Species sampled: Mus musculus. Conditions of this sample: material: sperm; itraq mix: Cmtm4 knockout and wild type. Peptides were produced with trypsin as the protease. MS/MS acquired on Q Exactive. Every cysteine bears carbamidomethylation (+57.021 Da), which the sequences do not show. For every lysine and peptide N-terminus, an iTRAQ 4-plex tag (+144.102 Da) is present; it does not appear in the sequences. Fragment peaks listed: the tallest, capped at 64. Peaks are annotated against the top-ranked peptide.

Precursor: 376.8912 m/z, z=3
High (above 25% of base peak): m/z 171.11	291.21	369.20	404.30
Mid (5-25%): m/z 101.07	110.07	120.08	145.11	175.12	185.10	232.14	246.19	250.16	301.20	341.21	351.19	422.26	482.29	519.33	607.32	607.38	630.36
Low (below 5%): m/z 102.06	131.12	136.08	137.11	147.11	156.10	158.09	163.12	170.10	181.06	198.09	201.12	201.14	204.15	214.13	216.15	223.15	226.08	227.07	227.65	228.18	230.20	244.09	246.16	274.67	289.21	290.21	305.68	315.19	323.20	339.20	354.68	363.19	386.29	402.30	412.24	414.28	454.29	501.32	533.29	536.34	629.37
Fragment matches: y1 = 291.21, y2 = 404.30, y3 = 519.33, b1 = 232.14, b2 = 369.20, b2^2 = 185.10, b3 = 482.29, b4^2 = 305.68, b5^2 = 363.19, y2-18 = 386.29, y3-18 = 501.32, y4-18 = 629.37, y4-17 = 630.36, y4-18^2 = 315.19, b2-18 = 351.19, b5-17^2 = 354.68, a1 = 204.15, a2 = 341.21, a3 = 454.29, int QD = 244.09, imm. Q = 101.07, imm. H = 110.07, intact tag = 145.11
Proposed sequence: SHLQDLK
Estimated probability: 99%
Alternative assignments: nothing close
Error: -2.2 ppm | Share of listed intensity explained: 65% | Backbone bonds with an ion: 6 of 6 | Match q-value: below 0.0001 | Species: Mus musculus | Measured neutral mass: 1127.652 Da | Residues whose order the peaks leave open: none